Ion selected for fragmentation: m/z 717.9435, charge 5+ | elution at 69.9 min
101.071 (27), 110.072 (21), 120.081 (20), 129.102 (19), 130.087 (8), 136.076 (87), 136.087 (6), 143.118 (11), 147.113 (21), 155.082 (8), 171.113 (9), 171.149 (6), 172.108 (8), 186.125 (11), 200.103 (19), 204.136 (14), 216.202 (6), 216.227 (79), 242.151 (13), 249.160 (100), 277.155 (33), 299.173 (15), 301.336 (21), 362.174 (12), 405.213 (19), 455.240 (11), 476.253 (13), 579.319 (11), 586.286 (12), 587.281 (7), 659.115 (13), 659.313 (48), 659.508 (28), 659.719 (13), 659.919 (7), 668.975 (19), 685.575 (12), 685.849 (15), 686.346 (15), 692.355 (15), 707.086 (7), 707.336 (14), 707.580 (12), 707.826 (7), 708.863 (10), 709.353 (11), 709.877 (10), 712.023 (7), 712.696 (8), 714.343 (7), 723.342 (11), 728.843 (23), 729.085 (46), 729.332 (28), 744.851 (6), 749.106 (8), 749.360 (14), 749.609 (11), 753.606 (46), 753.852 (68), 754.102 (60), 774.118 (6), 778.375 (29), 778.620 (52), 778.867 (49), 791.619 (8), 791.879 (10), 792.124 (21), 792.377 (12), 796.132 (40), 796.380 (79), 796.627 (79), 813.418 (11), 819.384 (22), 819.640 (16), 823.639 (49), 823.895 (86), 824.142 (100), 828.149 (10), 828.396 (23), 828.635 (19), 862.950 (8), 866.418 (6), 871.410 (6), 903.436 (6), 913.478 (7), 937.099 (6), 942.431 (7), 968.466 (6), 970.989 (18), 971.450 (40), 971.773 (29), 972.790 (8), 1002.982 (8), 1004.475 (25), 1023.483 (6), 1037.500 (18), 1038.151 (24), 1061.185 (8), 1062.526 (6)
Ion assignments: 101.071 immonium Q; 110.072 immonium H; 120.081 immonium F; 129.102 y1-H2O+; 130.087 y1-NH3+; 136.076 immonium Y; 147.113 y1+; 186.125 y2-H2O+; 204.136 y2+; 249.160 a2+; 277.155 b2+; 299.173 int. QAV; 362.174 y7++; 405.213 b3+; 455.240 y5+; 476.253 b4+; 586.286 y6+; 668.975 y20+++; 707.336 y21+++; 714.343 prec-H2O^5; 723.342 y7+; 942.431 y27+++; 971.450 y28+++; 1002.982 y20++; 1004.475 y29+++; 1037.500 y30+++; 1061.185 y31+++
Leading candidate: YLQAVVSSMPRYADSSGRNTLSSFSSAHMGGHGK [very likely, 90%]
Mods: none; Formula: C152H237N47O50S2; Calculated monoisotopic mass: 3584.6889 Da; Precursor mass error: -2.2 ppm; Intensity explained: 27%; Protein: Myotubularin-related protein 5 (Sbf1, Q6ZPE2)

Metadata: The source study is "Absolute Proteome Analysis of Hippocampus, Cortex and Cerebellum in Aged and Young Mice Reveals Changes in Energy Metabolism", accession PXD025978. This one is from Mus musculus. Experimental condition: strain: C57BL/10J; extract: SDS lysate, MED FASP LysC and trypsin digest. Proteins were cut into peptides with trypsin. Peptides were fragmented with HCD and the spectra were recorded on Q Exactive HF.